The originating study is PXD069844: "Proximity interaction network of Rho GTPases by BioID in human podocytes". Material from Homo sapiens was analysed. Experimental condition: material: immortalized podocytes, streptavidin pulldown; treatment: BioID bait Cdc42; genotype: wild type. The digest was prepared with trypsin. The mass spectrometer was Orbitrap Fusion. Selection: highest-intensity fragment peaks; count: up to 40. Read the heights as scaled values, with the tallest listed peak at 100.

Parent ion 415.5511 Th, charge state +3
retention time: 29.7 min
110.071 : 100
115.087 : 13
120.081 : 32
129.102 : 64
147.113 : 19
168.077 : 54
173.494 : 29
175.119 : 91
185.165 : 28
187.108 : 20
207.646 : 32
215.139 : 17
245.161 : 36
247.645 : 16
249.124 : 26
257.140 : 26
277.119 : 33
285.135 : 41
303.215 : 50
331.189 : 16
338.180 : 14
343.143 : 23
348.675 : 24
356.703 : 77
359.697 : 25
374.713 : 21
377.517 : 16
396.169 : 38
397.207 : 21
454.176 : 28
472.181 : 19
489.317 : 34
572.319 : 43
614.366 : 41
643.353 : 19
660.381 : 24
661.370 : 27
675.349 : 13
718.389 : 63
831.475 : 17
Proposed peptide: HFELGGDK[Carboxymethyl]KR (likely)
Fragment annotation: 110.07 (imm(H)), 120.08 (imm(F)), 175.12 (y1), 245.16 (y3^2), 249.12 (internal FE-CO), 257.14 (a2), 277.12 (internal FE), 285.14 (b2), 303.22 (y2), 331.19 (y5^2), 359.70 (y6^2), 396.17 (b3-H2O), 489.32 (y3), 643.35 (y5-H2O), 661.37 (y5), 718.39 (y6), 831.48 (y7)